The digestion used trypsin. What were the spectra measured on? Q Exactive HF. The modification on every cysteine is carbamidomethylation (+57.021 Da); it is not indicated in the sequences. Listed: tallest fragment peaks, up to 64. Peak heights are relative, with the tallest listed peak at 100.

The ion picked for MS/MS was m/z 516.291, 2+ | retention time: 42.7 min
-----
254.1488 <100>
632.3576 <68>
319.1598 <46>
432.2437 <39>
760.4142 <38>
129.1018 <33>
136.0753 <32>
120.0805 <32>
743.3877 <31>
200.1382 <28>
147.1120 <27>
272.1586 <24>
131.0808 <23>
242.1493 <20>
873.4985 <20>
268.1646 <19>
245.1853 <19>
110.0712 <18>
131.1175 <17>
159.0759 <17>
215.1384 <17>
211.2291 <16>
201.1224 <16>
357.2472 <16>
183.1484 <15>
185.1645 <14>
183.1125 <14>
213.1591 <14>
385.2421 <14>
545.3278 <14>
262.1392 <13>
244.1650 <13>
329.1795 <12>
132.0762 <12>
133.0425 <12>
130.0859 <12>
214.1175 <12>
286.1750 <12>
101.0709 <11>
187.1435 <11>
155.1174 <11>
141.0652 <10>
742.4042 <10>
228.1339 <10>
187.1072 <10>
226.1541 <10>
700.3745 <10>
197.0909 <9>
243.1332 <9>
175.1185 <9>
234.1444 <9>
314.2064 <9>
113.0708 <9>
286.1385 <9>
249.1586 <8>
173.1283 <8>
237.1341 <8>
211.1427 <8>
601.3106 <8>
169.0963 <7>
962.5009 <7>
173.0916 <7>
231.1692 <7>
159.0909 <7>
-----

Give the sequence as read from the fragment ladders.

The precursor has m/z 516.291 and charge 2+, which gives a neutral mass of 1030.567 Da.

From the C-terminus, the y series, with water plus one proton (19.018) as its origin:
y1 147.1120: +128.0942 = K
y2 262.1392: +115.0272 = D
y3 319.1598: +57.0206 = G
y4 432.2437: +113.0839 = L/I
y5 545.3278: +113.0841 = L/I
y6 632.3576: +87.0298 = S
y7 760.4142: +128.0566 = Q
y8 873.4985: +113.0843 = L/I
MH+ exceeds the last y ion by 158.08, corresponding to tentatively A + S, or G + T, order unknown

Take a proton (1.007) as the start and read the b series from the N-terminus:
b2 159.0759: +158.0686 = tentatively A + S, or G + T, order unknown
b3 272.1586: +113.0827 = L/I

From these steps alone: <gap 158.0686>LQSLLGDK. Each L may be isoleucine.

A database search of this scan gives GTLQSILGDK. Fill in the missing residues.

The gap of 158.0686 is GT, calculated 158.069.
Calculated mass 1030.566 Da; observed 1030.567 Da.

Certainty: secure, 99%
Peak assignments: 254.1488 (b3-H2O), 632.3576 (y6), 319.1598 (y3), 432.2437 (y4), 760.4142 (y7), 129.1018 (y1-H2O), 743.3877 (y7-NH3), 147.1120 (y1), 272.1586 (b3), 131.0808 (a2), 242.1493 (LQ internal), 873.4985 (y8), 159.0759 (b2), 215.1384 (TL internal), 201.1224 (SI internal), 183.1125 (SI-H2O internal), 545.3278 (y5), 262.1392 (y2), 244.1650 (a3), 329.1795 (LQS internal), 130.0859 (y1-NH3), 101.0709 (imm Q), 187.1435 (TL-CO internal), 141.0652 (b2-H2O), 742.4042 (y7-H2O), 314.2064 (SIL internal), 286.1385 (LGD internal), 173.1283 (SI-CO internal)